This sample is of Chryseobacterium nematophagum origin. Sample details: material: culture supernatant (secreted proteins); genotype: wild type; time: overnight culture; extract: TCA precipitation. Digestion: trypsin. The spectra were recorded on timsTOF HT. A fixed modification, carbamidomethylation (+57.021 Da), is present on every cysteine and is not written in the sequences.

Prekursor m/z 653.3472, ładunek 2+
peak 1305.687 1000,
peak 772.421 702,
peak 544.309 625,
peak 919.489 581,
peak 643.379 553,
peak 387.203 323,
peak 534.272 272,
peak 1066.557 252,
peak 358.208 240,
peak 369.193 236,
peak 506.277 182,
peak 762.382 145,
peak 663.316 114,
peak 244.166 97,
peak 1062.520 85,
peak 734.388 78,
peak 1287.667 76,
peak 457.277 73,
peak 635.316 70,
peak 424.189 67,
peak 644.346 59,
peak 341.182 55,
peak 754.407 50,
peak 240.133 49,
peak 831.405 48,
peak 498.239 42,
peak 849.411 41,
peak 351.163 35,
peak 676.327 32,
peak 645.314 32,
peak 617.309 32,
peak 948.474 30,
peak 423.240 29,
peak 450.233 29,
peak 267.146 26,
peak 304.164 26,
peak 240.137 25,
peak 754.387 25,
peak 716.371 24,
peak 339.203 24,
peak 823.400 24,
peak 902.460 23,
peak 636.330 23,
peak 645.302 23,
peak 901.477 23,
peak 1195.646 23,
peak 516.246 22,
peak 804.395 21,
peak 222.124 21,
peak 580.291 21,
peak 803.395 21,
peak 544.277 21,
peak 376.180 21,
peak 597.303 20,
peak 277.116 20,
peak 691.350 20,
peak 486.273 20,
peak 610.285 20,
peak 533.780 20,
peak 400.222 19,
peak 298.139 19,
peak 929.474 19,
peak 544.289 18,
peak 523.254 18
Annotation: 244.166 [y2 +PK], 358.208 [y3 +N], 457.277 [y4 +V], 544.309 [y5 +S], 643.379 [y6 +V], 772.421 [y7 +E], 919.489 [y8 +F], 1066.557 [y9 +F], 533.780 [y9^2+], 240.133 [b2 +(pyro)-QK], 387.203 [b3 +F], 534.272 [b4 +F], 663.316 [b5 +E], 762.382 [b6 +V], 849.411 [b7 +S], 948.474 [b8 +V], 1062.520 [b9 +N], 580.291 [b10^2+ +P], 341.182 [y3-NH3], 754.407 [y7-H2O], 901.477 [y8-H2O], 902.460 [y8-NH3], 222.124 [b2-H2O], 369.193 [b3-H2O], 645.302 [b5-H2O], 831.405 [b7-H2O], 523.254 [b9-NH3^2+], 506.277 [a4], 635.316 [a5], 734.388 [a6], 644.346 [precursor-H2O^2+], 1305.687 [precursor], 277.116 [int(FE)], 400.222 [int(VSVN)], 423.240 [int(KFF)], 424.189 [int(FFE)]
Likeliest peptide: (pyro)-QKFFEVSVNPK (prob. 0.99)
Mods: cyclisation to pyroglutamate on the N-terminus
Molecular formula: C62H92N14O17
Theoretical neutral mass: 1304.6765 Da
Share of listed intensity explained: 89%
Bond coverage: 9 of 10
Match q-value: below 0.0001
Order not fixed by the main ion series: Q1-K2